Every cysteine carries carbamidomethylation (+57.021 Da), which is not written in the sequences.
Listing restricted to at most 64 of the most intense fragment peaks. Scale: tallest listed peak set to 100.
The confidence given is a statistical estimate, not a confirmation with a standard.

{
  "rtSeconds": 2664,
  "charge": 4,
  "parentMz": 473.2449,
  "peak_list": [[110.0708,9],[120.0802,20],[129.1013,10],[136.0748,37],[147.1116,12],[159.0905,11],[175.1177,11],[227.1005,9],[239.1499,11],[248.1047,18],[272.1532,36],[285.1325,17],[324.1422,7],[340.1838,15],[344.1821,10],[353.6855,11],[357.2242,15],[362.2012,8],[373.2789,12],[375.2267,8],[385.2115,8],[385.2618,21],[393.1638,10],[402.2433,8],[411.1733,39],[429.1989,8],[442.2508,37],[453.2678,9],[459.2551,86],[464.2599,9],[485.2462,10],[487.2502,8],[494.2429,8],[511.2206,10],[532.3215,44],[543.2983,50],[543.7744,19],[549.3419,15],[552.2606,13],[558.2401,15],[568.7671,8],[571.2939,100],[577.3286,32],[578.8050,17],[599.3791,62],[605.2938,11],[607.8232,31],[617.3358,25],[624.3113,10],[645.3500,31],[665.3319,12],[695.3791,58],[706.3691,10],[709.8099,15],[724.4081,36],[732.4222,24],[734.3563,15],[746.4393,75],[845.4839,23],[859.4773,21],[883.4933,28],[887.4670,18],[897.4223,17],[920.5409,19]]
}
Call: VREWYSWHFPELIK - near certain, 99%
Mass error: -6.3 ppm
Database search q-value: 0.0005
Neutral mass: 1888.950 Da
Order taken from the database: V1-E3, S6-W7, P10-E11
Annotated peaks: imm(H) 110.0708; b2-NH3^2 120.0802; y1-H2O 129.1013; imm(Y) 136.0748; y1 147.1116; imm(W) 159.0905; b2-NH3 239.1499; int(PEL) 340.1838; a3 357.2242; y3 373.2789; b3 385.2115; int(SWH-H2O) 393.1638; int(SWH) 411.1733; y7^2 442.2508; int(PELI) 453.2678; int(FPEL) 487.2502; a4 543.2983; int(SWHF) 558.2401; b4 571.2939; y9^2 578.8050; y5 599.3791; b5 734.3563; y6 746.4393; y7 883.4933

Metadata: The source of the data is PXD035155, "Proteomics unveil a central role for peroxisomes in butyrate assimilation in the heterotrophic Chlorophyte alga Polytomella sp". The sample comes from Polytomella sp. SAG 198.80. Total cell proteins stacked in 12% SDS-PAGE, in-gel trypsin digestion; nanoLC-MS/MS on Ultimate 3000 RSLCnano with C18 column (80 min gradient) and Q Exactive HF; label-free MS1 quantification. Recorded for this sample: strain: SAG 198.80; material: cells; medium: HAP medium with acetate (1 gC/L); time: exponential growth phase. Proteins were cut into peptides with trypsin. What were the spectra measured on? Q Exactive HF.